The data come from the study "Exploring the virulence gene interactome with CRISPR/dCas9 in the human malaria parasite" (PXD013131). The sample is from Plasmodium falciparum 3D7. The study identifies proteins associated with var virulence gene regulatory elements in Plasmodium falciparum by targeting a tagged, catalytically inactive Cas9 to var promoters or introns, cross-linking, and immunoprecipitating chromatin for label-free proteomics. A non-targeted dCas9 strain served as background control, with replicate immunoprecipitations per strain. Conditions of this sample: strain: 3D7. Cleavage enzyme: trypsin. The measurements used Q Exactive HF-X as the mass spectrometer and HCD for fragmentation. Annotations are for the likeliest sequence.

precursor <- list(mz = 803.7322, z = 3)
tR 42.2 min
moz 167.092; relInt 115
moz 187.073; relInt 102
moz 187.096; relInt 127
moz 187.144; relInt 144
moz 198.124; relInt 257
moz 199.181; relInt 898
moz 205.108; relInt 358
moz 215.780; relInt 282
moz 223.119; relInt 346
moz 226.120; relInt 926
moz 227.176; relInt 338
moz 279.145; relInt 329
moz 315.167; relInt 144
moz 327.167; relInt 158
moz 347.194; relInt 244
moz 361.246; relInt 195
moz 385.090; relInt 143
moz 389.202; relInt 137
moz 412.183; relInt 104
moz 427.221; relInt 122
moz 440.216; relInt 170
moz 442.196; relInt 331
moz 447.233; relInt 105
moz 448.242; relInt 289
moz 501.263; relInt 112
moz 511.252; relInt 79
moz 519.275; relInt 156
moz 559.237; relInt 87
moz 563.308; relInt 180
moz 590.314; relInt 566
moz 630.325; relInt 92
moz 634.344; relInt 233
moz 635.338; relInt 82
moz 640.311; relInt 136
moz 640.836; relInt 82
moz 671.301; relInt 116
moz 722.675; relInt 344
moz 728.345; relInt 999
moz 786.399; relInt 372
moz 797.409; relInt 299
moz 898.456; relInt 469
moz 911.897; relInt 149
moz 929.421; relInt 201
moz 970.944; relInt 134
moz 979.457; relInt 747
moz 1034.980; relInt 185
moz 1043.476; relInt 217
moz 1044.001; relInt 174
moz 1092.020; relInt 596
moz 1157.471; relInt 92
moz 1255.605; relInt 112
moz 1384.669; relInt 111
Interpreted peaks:
| m/z | ion |
|---|---|
| 361.25 | y3 |
| 563.31 | y5 |
| 634.34 | y6 |
| 797.41 | y7 |
| 898.46 | y8 |
| 1255.61 | y11 |
| 1384.67 | y12 |
| 979.46 | y17++ |
| 1043.48 | y18++ |
| 1092.02 | y19++ |
| 728.35 | y19+++ |
| 227.18 | b2 |
| 970.94 | y17-NH3++ |
| 1034.98 | y18-NH3++ |
| 199.18 | a2 |
| 327.17 | int(PQT) |
| 442.20 | int(PQTD) |
| 671.30 | int(PQTDQT) |
Peptide call: LLPQTDQTQENDKTYASDTIK (almost certain)
Modified residues: none | Formula: C102H165N27O40 | Calculated mass: 2408.1707 Da | Error: +1.7 ppm | Matched intensity: 47% | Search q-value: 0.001 | From protein: Replication factor C subunit 1 (PF3D7_0219600, O96271) | Neutral mass: 2408.175 Da | Order not shown by the fragments: T5-Q9, N11-K13, S17-D18, T19-K21